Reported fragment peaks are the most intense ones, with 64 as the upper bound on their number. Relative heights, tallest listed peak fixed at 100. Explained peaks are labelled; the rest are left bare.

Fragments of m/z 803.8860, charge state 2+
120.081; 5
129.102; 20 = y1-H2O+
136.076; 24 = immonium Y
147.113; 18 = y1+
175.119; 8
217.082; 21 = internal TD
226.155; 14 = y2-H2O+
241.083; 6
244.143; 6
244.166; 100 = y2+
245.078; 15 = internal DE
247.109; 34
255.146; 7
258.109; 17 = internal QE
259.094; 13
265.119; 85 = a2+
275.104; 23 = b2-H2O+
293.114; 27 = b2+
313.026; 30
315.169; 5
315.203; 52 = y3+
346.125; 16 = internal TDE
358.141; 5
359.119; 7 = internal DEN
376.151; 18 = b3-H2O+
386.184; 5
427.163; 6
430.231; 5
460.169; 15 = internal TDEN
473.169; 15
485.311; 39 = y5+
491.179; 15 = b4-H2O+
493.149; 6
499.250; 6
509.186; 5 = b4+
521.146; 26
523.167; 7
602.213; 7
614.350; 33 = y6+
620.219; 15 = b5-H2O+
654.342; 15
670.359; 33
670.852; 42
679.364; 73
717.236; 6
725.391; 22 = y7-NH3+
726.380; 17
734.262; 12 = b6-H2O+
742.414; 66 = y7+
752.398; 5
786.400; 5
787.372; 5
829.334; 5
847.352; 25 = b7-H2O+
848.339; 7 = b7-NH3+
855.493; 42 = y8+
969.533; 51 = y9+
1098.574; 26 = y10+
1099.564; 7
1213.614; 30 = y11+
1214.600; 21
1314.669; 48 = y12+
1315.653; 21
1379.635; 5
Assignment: EYTDENIQEGLAPK, 99%
Modifications: none; Explained intensity: 66%; Cleavages seen: 11 of 13; Protein match: Mediator of RNA polymerase II transcription subunit 7 (MED7, O43513); Protein positions: 20-33; Protein's organism: Homo sapiens

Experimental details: The sample under study is from Homo sapiens. Proteolysis was carried out with trypsin. How were the ions fragmented? By HCD.